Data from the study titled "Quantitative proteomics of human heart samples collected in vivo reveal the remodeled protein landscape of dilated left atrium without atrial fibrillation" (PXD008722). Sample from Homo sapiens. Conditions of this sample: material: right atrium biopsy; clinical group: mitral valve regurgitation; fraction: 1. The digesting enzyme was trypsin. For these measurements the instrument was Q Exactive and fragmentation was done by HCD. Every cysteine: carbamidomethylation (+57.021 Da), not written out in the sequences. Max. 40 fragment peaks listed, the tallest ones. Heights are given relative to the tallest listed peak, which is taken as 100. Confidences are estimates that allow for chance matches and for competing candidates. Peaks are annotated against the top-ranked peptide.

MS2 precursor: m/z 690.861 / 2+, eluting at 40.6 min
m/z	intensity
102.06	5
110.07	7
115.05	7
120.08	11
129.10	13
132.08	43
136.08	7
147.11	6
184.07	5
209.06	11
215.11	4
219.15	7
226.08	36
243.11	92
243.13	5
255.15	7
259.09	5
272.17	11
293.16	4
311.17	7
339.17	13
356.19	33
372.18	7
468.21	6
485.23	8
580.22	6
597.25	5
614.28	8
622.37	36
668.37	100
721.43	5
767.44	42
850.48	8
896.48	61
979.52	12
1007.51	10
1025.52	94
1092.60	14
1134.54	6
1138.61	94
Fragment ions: 102.06 (imm. E), 215.11 (a2), 226.08 (b2-NH3), 243.11 (b2), 243.13 (int(LE)), 255.15 (y2-NH3), 259.09 (int(EE)), 272.17 (y2), 339.17 (b3-NH3), 356.19 (b3), 372.18 (int(LEE)), 468.21 (b4-NH3), 485.23 (b4), 597.25 (b5-NH3), 614.28 (b5), 668.37 (y6), 767.44 (y7), 896.48 (y8), 1007.51 (y9-H2O), 1025.52 (y9), 1138.61 (y10)
Best hit: NQLEEVPS[Formyl]ALPR (0.85)
Modified residues: formylation on S8 | Molecular formula: C59H97N17O21 | Monoisotopic mass: 1379.7045 Da | Intensity explained: 75% | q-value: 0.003 | Species: Homo sapiens | Neutral mass: 1379.707 Da